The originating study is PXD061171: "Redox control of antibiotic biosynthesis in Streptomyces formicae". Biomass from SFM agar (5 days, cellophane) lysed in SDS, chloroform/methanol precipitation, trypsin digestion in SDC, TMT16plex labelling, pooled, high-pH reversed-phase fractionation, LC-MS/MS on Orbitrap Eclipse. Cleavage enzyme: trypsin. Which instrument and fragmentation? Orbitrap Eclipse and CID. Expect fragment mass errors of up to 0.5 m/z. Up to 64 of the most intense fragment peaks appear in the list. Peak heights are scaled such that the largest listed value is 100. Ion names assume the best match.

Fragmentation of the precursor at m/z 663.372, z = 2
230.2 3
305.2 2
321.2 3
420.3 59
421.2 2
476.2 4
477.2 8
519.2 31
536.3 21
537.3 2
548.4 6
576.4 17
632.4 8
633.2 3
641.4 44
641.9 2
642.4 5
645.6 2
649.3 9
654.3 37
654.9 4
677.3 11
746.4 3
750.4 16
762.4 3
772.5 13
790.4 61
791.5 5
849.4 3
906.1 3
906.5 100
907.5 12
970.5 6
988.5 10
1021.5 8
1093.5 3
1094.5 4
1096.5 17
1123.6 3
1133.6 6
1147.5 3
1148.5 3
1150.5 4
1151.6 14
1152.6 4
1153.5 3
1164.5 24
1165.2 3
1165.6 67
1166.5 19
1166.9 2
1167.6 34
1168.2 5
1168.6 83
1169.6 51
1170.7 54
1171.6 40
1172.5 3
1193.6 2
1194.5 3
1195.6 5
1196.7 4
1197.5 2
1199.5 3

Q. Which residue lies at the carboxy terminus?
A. R = arginine.

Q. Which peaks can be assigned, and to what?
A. 321.2 [y2-NH3] | 420.3 [b1] | 477.2 [b2] | 519.2 [y4-NH3] | 536.3 [y4] | 537.3 [y4 iso1] | 548.4 [a3] | 576.4 [b3] | 632.4 [y5-NH3] | 633.2 [y5-NH3 iso1] | 649.3 [y5] | 654.3 [parent-H2O++] | 677.3 [b4] | 750.4 [y6] | 772.5 [b5-H2O] | 790.4 [b5] | 791.5 [b5 iso1] | 849.4 [y7] | 906.5 [y8] | 907.5 [y8 iso1] | 970.5 [b7-H2O] | 988.5 [b7] | 1123.6 [a8] | 1133.6 [b8-H2O] | 1151.6 [b8] | 1152.6 [b8 iso1]

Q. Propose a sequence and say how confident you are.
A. [TMTpro]-DGVTLPTYR
Confidence in the match: confident